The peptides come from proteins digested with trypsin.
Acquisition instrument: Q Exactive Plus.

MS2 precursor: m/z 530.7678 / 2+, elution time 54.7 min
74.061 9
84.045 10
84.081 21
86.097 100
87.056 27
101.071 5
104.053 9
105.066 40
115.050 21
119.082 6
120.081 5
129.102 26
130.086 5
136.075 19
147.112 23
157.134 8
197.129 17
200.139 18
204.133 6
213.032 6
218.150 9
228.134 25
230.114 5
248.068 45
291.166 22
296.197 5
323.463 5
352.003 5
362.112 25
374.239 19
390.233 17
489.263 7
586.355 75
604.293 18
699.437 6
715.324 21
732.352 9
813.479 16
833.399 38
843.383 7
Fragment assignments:
m/z 147.112: y1+ +K
m/z 218.150: y2+ +A
m/z 374.239: y4+ +GV
m/z 489.263: y5+ +D
m/z 604.293: y6+ +D
m/z 732.352: y7+ +Q
m/z 833.399: y8+ +T
m/z 115.050: b1+ +[Carbamyl]-A
m/z 228.134: b2+ +L
m/z 843.383: b8+
m/z 129.102: y1-H2O+
m/z 130.086: y1-NH3+
m/z 715.324: y7-NH3+
m/z 87.056: a1+
m/z 200.139: a2+
m/z 230.114: int TQ
m/z 74.061: imm(T)
m/z 84.045: imm(Q-NH3)
m/z 84.081: imm(K-NH3)
m/z 86.097: imm(L/I)
m/z 101.071: imm(Q)
Interpretation: [Carbamyl]-ALTQDDGVAK 85%
Modifications: carbamylation on the N-terminus | Elemental formula: C43H73N13O18 | Theoretical neutral mass: 1059.5197 Da | Intensity explained: 56% | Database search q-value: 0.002